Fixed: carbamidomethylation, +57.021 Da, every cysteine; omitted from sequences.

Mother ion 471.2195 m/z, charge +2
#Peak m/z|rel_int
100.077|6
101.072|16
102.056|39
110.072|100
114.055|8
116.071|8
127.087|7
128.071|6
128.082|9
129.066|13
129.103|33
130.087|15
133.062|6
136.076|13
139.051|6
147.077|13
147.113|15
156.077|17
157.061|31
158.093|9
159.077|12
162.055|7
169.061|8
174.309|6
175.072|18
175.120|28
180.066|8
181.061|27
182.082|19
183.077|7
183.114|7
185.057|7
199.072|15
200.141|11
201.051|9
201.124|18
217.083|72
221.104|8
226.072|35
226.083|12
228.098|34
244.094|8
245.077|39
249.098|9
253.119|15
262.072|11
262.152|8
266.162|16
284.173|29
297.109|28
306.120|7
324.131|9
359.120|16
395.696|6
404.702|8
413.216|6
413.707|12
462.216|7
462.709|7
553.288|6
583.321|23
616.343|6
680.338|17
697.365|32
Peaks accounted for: 147.113 y1 +K, 284.173 y2 +H, 413.216 y3 +E, 583.321 y5 +LG, 697.365 y6 +N, 413.707 y7++ +E, 245.077 b2 +DE, 359.120 b3 +N, 129.103 y1-H2O, 130.087 y1-NH3, 266.162 y2-H2O, 680.338 y6-NH3, 404.702 y7-H2O++, 217.083 a2, 462.216 precursor-H2O++, 462.709 precursor-NH3++, 306.120 internal-GEH-H2O, 324.131 internal-GEH, 102.056 Imm-E, 110.072 Imm-H
Sequence: DENLGEHK
Reliability: high, 99%
Chemical formula: C38H60N12O16
Calculated mass: 940.4250 Da
Error: -0.6 ppm
From protein: BMA-IFB-1, isoform b (bma-ifb-1, A0A0J9XVJ6)
Position in protein: 502-509
Protein's organism: Brugia malayi
Order not fixed by the main ion series: L4-G5

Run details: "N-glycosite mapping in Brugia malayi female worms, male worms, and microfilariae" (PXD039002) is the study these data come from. Organism: Brugia malayi. Recorded for this sample: material: whole worms; time: adult male; treatment: PNGase F deglycosylation in 18O water; extract: total tryptic peptides (no enrichment). Proteolytic enzyme: trypsin. Spectra were acquired on Q Exactive.